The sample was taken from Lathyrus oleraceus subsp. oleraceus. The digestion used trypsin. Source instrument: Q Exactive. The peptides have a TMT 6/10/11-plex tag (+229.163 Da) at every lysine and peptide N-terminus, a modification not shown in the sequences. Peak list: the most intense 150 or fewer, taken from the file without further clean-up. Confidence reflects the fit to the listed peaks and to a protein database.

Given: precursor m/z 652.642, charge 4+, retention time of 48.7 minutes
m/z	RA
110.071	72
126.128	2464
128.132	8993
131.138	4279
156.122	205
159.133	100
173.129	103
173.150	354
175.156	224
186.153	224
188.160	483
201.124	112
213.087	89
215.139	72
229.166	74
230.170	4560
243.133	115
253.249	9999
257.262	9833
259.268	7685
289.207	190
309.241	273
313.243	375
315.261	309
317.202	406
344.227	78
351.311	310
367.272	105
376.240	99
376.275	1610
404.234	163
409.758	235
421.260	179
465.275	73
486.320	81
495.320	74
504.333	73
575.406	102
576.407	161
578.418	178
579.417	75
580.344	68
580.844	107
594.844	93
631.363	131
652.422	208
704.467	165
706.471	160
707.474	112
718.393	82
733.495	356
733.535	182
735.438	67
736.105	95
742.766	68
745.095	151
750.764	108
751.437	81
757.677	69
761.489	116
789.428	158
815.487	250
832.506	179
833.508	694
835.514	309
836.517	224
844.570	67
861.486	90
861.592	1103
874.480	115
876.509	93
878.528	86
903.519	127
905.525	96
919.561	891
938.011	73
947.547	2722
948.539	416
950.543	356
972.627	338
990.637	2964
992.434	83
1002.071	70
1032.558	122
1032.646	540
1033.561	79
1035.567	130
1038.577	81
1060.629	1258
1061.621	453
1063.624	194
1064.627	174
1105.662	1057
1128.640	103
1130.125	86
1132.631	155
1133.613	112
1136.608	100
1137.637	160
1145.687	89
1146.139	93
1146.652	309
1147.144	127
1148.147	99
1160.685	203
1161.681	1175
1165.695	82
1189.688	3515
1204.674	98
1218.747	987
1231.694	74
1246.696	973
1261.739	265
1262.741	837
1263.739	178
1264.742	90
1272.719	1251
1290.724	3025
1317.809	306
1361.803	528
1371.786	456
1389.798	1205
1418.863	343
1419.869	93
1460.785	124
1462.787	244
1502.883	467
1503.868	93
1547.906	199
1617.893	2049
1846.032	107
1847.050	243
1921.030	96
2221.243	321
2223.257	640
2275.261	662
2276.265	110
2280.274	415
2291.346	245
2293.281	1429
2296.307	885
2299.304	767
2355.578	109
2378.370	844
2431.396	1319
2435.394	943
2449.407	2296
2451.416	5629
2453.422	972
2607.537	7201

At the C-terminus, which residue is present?
Lysine (K)

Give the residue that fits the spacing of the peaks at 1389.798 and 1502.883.
Gap of 113.085 observed, consistent with residue mass 113.084 for leucine or isoleucine (L/I).

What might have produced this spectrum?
{"SSKGELETVLDEQKK": 0.99}

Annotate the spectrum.
128.132 (reporter) | 2607.537 (precursor) | 230.170 (cleaved tag) | 131.138 (reporter) | 1189.688 (b7) | 1290.724 (b8) | 990.637 (y4) | 947.547 (b5) | 126.128 (reporter) | 1617.893 (b11) | 376.275 (y1) | 1060.629 (b6) | 1272.719 (b8-H2O) | 1389.798 (b9) | 1161.681 (a7) | 861.592 (y3) | 1105.662 (y5) | 1218.747 (y6) | 919.561 (a5) | 1262.741 (a8) | 1032.646 (a6) | 1361.803 (a9) | 1502.883 (b10) | 1371.786 (b9-H2O) | 317.202 (b1) | 733.495 (a3) | 1418.863 (y8) | 972.627 (y4-H2O) | 1317.809 (y7) | 2291.346 (y14) | 1847.050 (y12) | 409.758 (b4²⁺) | 1547.906 (y9) | 289.207 (a1) | 733.535 (y2) | 1263.739 (a8 13C) | 404.234 (b2) | 631.363 (int. SKGE) | 761.489 (b3) | 367.272 (y2²⁺) | 376.240 (a2) | 1419.869 (y8 13C) | 1264.742 (a8 13C2) | 465.275 (b5-H2O²⁺) | 938.011 (b13²⁺) | 735.438 (y13³⁺) | 844.570 (y3-NH3)

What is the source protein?
p54 protein (p54, O49927, Pisum sativum), residues 246 to 260.

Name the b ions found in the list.
b1, b2, b3, b4, b5, b6, b7, b8, b9, b10, b11 and b13.

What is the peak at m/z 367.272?
m/z 367.272 is labelled y2²⁺, which refers to the last 2 residues (KK), charge 2+.